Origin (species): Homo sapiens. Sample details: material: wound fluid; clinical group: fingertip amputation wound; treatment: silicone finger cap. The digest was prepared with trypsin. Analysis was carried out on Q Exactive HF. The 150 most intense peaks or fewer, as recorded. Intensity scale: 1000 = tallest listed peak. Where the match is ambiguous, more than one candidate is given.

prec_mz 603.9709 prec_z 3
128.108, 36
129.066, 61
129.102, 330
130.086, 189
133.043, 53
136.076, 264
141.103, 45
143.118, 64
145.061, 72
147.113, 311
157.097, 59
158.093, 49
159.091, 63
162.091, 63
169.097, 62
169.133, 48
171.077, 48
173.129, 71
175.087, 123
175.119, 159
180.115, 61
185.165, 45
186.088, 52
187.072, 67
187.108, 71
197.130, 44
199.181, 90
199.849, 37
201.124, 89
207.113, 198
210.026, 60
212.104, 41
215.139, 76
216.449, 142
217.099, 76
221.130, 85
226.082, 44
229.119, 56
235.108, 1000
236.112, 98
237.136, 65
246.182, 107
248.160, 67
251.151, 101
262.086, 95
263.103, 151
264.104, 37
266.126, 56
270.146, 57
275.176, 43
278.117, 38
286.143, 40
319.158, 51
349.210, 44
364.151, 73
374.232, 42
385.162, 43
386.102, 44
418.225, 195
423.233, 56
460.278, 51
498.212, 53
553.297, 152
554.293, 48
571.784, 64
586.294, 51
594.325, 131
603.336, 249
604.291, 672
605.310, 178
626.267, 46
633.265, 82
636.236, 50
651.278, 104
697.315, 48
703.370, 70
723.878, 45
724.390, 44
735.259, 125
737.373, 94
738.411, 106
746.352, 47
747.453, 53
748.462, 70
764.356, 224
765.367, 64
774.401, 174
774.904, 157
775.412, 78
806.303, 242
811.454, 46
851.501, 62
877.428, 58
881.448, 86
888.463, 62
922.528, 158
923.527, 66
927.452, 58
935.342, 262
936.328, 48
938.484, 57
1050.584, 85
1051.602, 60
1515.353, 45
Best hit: DFTC[+57.0215]VHQALK[+57.0215]GFTTK
Probability: 75%
Measured neutral mass: 1808.891 Da
Identified fragments: {"129.102": "y(1)-H2O", "130.086": "y(1)-NH3", "133.043": "imm. C(cam)", "147.113": "y(1)", "235.108": "a(2)", "236.112": "a(2) isotope", "248.160": "y(2)", "263.103": "b(2)", "264.104": "b(2) isotope", "349.210": "y(3)", "364.151": "b(3)", "498.212": "internal-TC[+57.0215]VH", "553.297": "y(5)", "594.325": "y(10)++", "723.878": "y(12)++", "738.411": "y(6)", "774.401": "y(13)++", "774.904": "y(13)++ isotope", "775.412": "y(13)++ 2nd isotope", "851.501": "y(7)", "922.528": "y(8)", "923.527": "y(8) isotope", "1050.584": "y(9)"}